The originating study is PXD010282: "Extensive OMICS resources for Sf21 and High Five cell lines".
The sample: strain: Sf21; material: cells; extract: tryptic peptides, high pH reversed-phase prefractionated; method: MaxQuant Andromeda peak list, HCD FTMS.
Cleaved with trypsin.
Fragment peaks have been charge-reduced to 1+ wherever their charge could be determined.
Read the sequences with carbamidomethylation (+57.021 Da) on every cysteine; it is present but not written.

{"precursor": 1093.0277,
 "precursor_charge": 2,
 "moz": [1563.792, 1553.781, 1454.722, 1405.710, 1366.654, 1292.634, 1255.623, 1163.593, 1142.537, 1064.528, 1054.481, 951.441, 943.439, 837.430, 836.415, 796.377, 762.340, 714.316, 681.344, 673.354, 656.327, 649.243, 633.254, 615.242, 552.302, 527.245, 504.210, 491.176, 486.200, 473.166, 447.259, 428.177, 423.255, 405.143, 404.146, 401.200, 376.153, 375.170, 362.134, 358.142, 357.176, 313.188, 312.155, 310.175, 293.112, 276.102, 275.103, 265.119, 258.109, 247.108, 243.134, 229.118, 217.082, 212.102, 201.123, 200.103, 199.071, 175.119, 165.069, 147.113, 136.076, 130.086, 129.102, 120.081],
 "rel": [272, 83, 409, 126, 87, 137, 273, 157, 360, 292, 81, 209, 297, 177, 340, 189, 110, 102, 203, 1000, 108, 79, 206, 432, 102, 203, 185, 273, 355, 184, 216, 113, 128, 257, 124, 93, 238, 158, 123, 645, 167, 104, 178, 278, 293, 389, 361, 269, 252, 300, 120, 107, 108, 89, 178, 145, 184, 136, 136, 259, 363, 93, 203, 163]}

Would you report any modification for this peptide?
No reportable modification.

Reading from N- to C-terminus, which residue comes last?
K (lysine).

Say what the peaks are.
147.113,y1 +K
447.259,y4 +SNV
673.354,y6 +PE
836.415,y7 +Y
951.441,y8 +D
1064.528,y9 +L
1163.593,y10 +V
1292.634,y11 +E
1405.710,y12 +L
1563.792,y14 +SA
293.112,b2 +EY
129.102,y1-H2O
130.086,y1-NH3
656.327,y6-NH3
275.103,b2-H2O
404.146,b3-H2O
491.176,b4-H2O
265.119,a2
376.153,int. DYP
401.200,int. SALE
428.177,int. PESN
527.245,int. PESNV
136.076,Imm-Y

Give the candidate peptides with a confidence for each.
EYESISALEVLDYPESNVK
Est. probability: 99%

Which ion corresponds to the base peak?
That peak, m/z 673.354, is y6: the last 6 residues (PESNVK), charge 1+.

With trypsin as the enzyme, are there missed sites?
None present.

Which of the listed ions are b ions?
b2.